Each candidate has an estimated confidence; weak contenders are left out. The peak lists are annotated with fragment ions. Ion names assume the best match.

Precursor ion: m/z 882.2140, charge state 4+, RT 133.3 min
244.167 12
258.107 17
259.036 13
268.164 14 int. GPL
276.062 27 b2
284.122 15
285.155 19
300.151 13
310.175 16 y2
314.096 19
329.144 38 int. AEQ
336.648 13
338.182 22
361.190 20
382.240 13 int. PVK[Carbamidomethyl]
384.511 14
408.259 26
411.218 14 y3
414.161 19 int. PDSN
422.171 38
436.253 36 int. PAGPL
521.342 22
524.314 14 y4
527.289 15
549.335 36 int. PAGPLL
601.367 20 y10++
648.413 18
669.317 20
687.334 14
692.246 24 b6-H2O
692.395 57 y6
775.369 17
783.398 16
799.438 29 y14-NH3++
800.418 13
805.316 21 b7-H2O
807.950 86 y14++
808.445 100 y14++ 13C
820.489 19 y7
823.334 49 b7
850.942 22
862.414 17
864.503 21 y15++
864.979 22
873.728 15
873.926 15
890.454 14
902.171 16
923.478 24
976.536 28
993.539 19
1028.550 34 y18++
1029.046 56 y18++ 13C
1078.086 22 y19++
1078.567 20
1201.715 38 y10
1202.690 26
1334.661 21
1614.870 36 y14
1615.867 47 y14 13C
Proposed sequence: DC[Carbamidomethyl]EGTFLPAGPLLVAEQLPDSNPVK[Carbamidomethyl]KPALTYK
Estimated confidence: very low, 35%
Also possible: none of these [moderate, 65%]
Precursor neutral mass: 3524.827 Da

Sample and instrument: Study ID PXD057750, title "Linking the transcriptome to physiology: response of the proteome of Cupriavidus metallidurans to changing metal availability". The sample under study is from Cupriavidus metallidurans CH34. Proteolytic enzyme: trypsin. The peptide ions were fragmented by HCD; the mass spectrometer was Orbitrap Exploris 480.